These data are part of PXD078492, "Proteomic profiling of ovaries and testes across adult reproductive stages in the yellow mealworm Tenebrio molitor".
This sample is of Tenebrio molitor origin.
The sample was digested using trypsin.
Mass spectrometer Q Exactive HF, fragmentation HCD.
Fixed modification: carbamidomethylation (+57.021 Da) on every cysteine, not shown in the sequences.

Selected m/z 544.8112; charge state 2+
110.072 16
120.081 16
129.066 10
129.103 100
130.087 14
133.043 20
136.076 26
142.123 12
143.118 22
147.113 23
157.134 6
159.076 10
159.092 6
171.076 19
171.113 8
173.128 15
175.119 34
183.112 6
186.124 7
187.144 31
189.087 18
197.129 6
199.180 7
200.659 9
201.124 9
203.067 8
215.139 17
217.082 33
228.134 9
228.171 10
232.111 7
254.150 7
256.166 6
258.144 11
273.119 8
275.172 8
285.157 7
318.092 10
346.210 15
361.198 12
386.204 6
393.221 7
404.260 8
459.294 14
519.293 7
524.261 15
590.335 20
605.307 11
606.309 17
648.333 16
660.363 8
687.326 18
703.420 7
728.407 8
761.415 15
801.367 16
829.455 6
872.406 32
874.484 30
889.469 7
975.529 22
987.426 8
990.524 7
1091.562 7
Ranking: {"ITGNIMLAQK": "very high, 99%"}
Mods: none
Chemical formula: C47H85N13O14S
Calculated monoisotopic mass: 1087.6060 Da
Error: +1.7 ppm
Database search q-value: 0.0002
From protein: Peroxisomal multifunctional enzyme type 2 (GEV33_008911, A0A8J6H888)
Protein positions: 645-654
Organism: Tenebrio molitor
Neutral mass: 1087.608 Da
Order not shown by the fragments: G3-N4
Assignments:
110.072 16 none
120.081 16 none
129.066 10 none
129.103 100 y1-18
130.087 14 y1-17
133.043 20 none
136.076 26 none
142.123 12 none
143.118 22 none
147.113 23 y1
157.134 6 none
159.076 10 none
159.092 6 none
171.076 19 none
171.113 8 none
173.128 15 none
175.119 34 none
183.112 6 none
186.124 7 none
187.144 31 a2
189.087 18 none
197.129 6 b2-18
199.180 7 none
200.659 9 none
201.124 9 none
203.067 8 none
215.139 17 b2
217.082 33 none
228.134 9 none
228.171 10 none
232.111 7 none
254.150 7 b3-18
256.166 6 none
258.144 11 y2-17
273.119 8 int(TGN)
275.172 8 y2
285.157 7 int(GNI)
318.092 10 none
346.210 15 y3
361.198 12 none
386.204 6 b4
393.221 7 none
404.260 8 none
459.294 14 y4
519.293 7 none
524.261 15 none
590.335 20 y5
605.307 11 none
606.309 17 none
648.333 16 none
660.363 8 none
687.326 18 none
703.420 7 y6
728.407 8 none
761.415 15 none
801.367 16 none
829.455 6 none
872.406 32 none
874.484 30 y8
889.469 7 none
975.529 22 y9
987.426 8 none
990.524 7 none
1091.562 7 none
Further peaks fit a co-eluting peptide: IKVSLTTQLEDTKR (3+), giving y1 175.119, y3 404.260, y4 519.293, y5 648.333, y6 761.415, y8 990.524